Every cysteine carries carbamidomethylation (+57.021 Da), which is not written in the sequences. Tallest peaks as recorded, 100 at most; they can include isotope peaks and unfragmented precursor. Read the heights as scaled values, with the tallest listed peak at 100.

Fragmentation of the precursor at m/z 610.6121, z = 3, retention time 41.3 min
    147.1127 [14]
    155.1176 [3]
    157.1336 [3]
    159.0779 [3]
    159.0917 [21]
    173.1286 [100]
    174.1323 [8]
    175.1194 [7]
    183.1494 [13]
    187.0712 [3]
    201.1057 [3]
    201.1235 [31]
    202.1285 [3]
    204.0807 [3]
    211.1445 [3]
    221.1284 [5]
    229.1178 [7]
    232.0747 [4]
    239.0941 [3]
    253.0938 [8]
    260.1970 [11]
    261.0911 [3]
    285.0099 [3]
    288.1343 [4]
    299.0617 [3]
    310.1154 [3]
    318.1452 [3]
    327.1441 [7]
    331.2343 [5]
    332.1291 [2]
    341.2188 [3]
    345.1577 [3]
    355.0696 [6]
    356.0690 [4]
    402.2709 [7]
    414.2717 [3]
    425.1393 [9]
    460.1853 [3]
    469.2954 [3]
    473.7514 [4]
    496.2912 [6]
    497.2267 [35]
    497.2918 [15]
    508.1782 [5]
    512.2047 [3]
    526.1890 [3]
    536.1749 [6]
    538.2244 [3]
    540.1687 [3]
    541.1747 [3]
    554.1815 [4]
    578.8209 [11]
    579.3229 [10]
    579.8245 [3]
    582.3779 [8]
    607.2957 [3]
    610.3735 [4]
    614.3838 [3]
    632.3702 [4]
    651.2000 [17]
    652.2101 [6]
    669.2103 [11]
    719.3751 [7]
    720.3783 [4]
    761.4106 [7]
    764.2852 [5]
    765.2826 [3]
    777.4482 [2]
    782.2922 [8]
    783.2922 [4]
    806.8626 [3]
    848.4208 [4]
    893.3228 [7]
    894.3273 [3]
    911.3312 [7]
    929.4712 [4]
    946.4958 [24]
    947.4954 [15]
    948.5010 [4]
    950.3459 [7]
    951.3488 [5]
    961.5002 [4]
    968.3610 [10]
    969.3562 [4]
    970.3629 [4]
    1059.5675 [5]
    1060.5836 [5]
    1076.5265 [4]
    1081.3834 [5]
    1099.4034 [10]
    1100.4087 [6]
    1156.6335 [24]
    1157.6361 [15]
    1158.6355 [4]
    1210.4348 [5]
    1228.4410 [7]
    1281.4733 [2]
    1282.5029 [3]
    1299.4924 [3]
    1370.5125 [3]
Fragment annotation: 147.11 (y1) | 260.20 (y2) | 331.23 (y3) | 402.27 (y4) | 719.38 (y7) | 848.42 (y8) | 961.50 (y9) | 1076.53 (y10) | 607.30 (y11(2+)) | 201.12 (b2) | 173.13 (a2) | 310.12 (int. GDH) | 332.13 (int. MEA) | 425.14 (int. DGDH) | 174.13 (a2 iso1) | 202.13 (b2 iso1) | 720.38 (y7 iso1)
Proposed sequence: TVEDGDHDLEGMEAAIK (99%)
Formula: C75H120N20O31S
Precursor mass error: -0.2 ppm
Matched intensity: 30%
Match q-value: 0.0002
Protein's organism: Madurella mycetomatis
Neutral mass: 1828.814 Da
Termini: one end was not made by the enzyme

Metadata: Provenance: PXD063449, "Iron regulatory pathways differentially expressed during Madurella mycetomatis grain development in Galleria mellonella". Organism: Madurella mycetomatis. The sample: strain: MM55; material: mycelia; treatment: iron limitation; time: 7 days; medium: iron-deplete yeast nitrogen base with glucose and glutamine, pH 6.5; extract: SDS lysate, FASP tryptic digest. Digestion was done with trypsin. MS2 spectra: HCD, acquired on Q Exactive.